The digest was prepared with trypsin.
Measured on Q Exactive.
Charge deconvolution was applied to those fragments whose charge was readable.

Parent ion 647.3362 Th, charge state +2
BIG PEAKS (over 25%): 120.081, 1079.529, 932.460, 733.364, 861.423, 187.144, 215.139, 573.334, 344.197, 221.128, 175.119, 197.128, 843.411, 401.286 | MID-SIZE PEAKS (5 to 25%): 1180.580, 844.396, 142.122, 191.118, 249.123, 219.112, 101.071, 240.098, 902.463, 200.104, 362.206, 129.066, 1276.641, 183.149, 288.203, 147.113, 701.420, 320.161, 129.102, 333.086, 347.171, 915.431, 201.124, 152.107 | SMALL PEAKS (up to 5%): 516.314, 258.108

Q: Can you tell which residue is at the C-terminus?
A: Residue: arginine (R).

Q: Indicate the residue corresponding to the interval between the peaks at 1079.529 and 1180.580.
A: Spacing 101.051 -> threonine (T), residue mass 101.048.

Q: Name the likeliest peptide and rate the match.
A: ITFAQC(+57.02)GDLIR
Assignment confidence: 99%
Other candidates: none close

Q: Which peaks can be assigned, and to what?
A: 101.071 (imm. Q), 120.081 (imm. F), 175.119 (y1+), 187.144 (a2+), 191.118 (internal FA-CO), 197.128 (b2-H2O+), 200.104 (internal AQ), 215.139 (b2+), 219.112 (internal FA), 221.128 (internal TF-CO), 249.123 (internal TF), 288.203 (y2+), 320.161 (internal TFA), 333.086 (internal C(+57.02)GD), 344.197 (b3-H2O+), 347.171 (internal FAQ), 362.206 (b3+), 401.286 (y3+), 516.314 (y4+), 573.334 (y5+), 733.364 (y6+), 843.411 (y7-H2O+), 844.396 (y7-NH3+), 861.423 (y7+), 915.431 (y8-NH3+), 932.460 (y8+), 1079.529 (y9+), 1180.580 (y10+)

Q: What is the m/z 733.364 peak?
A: The identity of the m/z 733.364 peak is y6+: the last 6 residues (CGDLIR), charge 1+.